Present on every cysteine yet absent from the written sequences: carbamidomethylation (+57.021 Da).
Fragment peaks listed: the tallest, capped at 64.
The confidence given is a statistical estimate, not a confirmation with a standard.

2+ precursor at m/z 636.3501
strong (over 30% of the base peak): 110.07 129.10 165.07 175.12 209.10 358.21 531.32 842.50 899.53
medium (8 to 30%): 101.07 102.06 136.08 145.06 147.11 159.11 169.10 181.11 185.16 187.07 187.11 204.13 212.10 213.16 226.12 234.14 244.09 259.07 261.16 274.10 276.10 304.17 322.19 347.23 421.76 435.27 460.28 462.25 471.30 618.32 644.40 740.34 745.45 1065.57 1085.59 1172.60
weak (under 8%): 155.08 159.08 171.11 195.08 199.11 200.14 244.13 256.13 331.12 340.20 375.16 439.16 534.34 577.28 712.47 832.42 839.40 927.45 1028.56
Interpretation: VSGEGPTIASVVR (prob. 99%)
Modifications: none; Mass error: -1.9 ppm; Matched intensity: 34%; Source protein: UDP-glucose 4-epimerase (capD, A0A0K2GG11); Position in protein: 154-166; Order not shown by the fragments: V1-S2, S10-V12
Identified fragments:
175.12,y1 +R
460.28,y4 +SVV
531.32,y5 +A
644.40,y6 +I
745.45,y7 +T
842.50,y8 +P
421.76,y8^2
899.53,y9 +G
1028.56,y10 +E
1085.59,y11 +G
187.11,b2 +VS
244.13,b3 +G
169.10,b2-18
226.12,b3-18
159.11,a2
244.09,GEG internal
256.13,GPT internal
274.10,SGE internal
331.12,SGEG internal
102.06,imm E

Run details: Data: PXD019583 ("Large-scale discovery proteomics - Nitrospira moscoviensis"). Source species: Nitrospira moscoviensis. Sample conditions: run type: fraction series; strain: M-1; genome: NZ_CP011801.1; material: cells; medium: NOB mineral salts medium with nitrite; setting: membrane bioreactor, steady state; extract: soluble protein fraction, high pH reversed-phase fractionated; fraction: high pH fraction 4. The enzyme used for digestion was trypsin. Acquisition was done on Q Exactive.